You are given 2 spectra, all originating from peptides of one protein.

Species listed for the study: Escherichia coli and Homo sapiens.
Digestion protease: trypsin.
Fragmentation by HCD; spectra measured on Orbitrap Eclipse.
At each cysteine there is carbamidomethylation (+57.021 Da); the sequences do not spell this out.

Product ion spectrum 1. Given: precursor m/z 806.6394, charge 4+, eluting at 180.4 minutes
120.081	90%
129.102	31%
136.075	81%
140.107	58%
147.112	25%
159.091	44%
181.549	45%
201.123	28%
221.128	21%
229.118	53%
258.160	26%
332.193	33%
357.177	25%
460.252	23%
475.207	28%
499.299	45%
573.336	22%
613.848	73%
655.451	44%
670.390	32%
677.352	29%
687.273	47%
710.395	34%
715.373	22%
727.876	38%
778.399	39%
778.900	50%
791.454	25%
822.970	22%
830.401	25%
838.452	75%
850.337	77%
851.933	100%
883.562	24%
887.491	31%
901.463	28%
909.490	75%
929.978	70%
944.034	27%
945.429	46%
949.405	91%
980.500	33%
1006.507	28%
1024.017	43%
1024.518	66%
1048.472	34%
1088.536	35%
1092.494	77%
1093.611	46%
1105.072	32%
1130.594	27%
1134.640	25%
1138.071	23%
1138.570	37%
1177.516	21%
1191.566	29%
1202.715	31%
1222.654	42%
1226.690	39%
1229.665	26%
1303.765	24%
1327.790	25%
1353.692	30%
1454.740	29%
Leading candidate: WGDAGAEYVVESTGVFTTMEK[Propionyl]AGAHLQGGAK
Estimated probability: 90%
Ions assigned: y16++ 851.933, b9 949.405, imm(F) 120.081, imm(Y) 136.075, b8 850.337, y9 838.452, y10 909.490, y18++ 929.978, y20++ iso1 1024.518, internal-VE 229.118, y15++ iso1 778.900, b7 687.273, y11 1093.611, imm(W) 159.091, y20++ 1024.017, y12 1222.654, y15++ 778.399, y14++ 727.876, y22++ iso1 1138.570, y21++ 1088.536, y7 710.395, b10 1048.472, y4 332.193, y19++ 980.500, y1-H2O 129.102, y13 1353.692, y14 1454.740, y13++ 677.352, y2-NH3 201.123, y17++ 901.463, y1 147.112, y22++ 1138.071, y5 460.252, y6 573.336, b11 1177.516

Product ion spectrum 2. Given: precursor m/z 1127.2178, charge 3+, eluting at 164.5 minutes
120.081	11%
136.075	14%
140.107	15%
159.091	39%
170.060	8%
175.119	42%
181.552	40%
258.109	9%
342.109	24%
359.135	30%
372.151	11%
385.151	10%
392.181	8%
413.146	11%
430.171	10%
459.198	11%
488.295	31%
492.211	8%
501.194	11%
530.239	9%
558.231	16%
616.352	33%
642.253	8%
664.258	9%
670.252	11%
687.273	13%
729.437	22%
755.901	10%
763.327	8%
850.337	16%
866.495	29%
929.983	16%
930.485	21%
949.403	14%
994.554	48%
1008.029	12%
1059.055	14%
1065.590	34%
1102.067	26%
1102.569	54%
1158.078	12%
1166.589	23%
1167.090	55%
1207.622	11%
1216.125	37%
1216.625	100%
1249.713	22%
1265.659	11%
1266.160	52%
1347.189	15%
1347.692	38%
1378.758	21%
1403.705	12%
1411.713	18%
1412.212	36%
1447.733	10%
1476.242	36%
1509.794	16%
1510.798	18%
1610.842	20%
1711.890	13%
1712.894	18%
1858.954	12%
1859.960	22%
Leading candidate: WGDAGAEYVVESTGVFTTMEK[Propionyl]AGAHLQGGAKR
Estimated probability: 90%
Ions assigned: y23++ iso1 1216.625, y22++ iso1 1167.090, y21++ iso1 1102.569, y10 994.554, y1 175.119, imm(W) 159.091, y25++ iso1 1347.692, y23++ 1216.125, y26++ iso1 1412.212, y11 1065.590, y6 616.352, y5 488.295, b3 359.135, y8 866.495, y21++ 1102.067, y22++ 1166.589, y7 729.437, y17 iso1 1859.960, y12 1249.713, y13 1378.758, y17++ iso1 930.485, y15 1610.842, y14 iso1 1510.798, y16 iso1 1712.894, y26++ 1411.713, y17++ 929.983, y14 1509.794, b8 850.337, b6 558.231, y25++ 1347.189, b9 949.403, imm(Y) 136.075, y16 1711.890, b7 687.273, y19++ 1008.029, y17 1858.954, y22-NH3++ 1158.078, y24++ 1265.659, imm(F) 120.081, b4 430.171, internal-GAE 258.109, a6 530.239, internal-EYV 392.181

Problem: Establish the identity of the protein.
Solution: Glyceraldehyde-3-phosphate dehydrogenase (GAPDH, P04406, Homo sapiens).

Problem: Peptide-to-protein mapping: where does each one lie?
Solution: WGDAGAEYVVESTGVFTTMEKAGAHLQGGAK (87-117), WGDAGAEYVVESTGVFTTMEKAGAHLQGGAKR (87-118).

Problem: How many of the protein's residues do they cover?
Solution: Sequence coverage: 32/335 residues, 10%.